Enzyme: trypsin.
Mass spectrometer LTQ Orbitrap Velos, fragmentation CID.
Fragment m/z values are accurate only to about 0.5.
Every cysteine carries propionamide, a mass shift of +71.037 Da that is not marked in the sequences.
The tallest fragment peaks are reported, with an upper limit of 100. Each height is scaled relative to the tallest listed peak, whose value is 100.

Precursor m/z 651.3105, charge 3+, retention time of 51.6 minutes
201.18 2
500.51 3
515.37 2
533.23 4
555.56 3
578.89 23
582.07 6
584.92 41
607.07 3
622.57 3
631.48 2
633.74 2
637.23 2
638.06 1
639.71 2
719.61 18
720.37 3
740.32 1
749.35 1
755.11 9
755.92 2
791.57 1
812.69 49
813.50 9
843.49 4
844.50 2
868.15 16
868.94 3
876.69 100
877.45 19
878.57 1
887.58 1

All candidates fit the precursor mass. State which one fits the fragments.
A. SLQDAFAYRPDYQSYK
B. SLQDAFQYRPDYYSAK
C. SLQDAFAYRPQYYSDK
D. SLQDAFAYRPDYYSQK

Option: B; peptide: SLQDAFQYRPDYYSAK. Totals of matched b and y ions: 6 for A, 12 for B, 8 for C and 6 for D.

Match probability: 99%
Fragment annotation: y_7 (843.49); y_8²⁺ (500.51); y_9²⁺ (582.07); y_11²⁺ (719.61); y_12²⁺ (755.11); y_13²⁺ (812.69); y_14²⁺ (876.69); y_14³⁺ (584.92); y_15³⁺ (622.57); b_5 (515.37); b_9²⁺ (555.56); b_14²⁺ (868.15); y_14-H2O³⁺ (578.89); y_7+i (844.50)